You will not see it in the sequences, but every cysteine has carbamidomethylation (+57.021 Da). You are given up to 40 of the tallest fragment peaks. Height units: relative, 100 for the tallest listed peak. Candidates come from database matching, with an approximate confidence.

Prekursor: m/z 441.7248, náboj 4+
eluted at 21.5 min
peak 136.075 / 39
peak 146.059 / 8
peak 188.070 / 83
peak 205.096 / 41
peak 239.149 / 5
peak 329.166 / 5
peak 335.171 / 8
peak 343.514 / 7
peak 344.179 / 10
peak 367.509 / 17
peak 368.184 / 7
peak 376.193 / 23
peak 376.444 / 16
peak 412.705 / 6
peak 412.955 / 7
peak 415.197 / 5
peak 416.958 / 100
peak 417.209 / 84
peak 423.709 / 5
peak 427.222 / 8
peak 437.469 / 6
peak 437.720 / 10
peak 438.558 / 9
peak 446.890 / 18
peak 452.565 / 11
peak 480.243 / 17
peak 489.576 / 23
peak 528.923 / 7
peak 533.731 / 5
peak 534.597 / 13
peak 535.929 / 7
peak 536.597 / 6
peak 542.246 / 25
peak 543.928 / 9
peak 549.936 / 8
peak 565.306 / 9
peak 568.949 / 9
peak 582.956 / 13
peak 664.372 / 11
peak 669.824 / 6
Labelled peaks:
| m/z | ion |
|---|---|
| 565.31 | y4 |
| 664.37 | y5 +V |
| 536.60 | y12(3+) |
| 415.20 | b6(2+) |
| 329.17 | b7(3+) +R |
| 367.51 | b8(3+) +D |
| 452.57 | b10(3+) +VR |
| 542.25 | b8-NH3(2+) |
| 669.82 | b10-NH3(2+) |
| 437.47 | p-NH3(4+) |
| 136.08 | Y immonium |
| 437.72 | p-NH3(4+) M+1 |
Best candidate: RNRCQNRDVRQYV
Confidence: confident
Next best: nothing close
PTMs: only the fixed ones
Elemental formula: C70H118N30O22S
Calculated mass: 1762.8758 Da
Matched intensity: 21%
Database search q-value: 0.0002

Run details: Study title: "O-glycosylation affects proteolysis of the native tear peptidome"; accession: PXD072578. Species sampled: Homo sapiens. Tear proteins reduced (DTT) and alkylated (IAA), passed through 10 kDa filter; filtrate peptides desalted on Strata-X SPE; nanoLC on Ultimate3000 with Orbitrap Eclipse, HCD-product-dependent ETD/EThcD; Byonic search. Sample details: material: tear fluid; extract: endogenous peptides (10 kDa filtrate). The peptides were analyzed without enzymatic digestion. Peptides were fragmented with HCD and the spectra were recorded on Orbitrap Eclipse.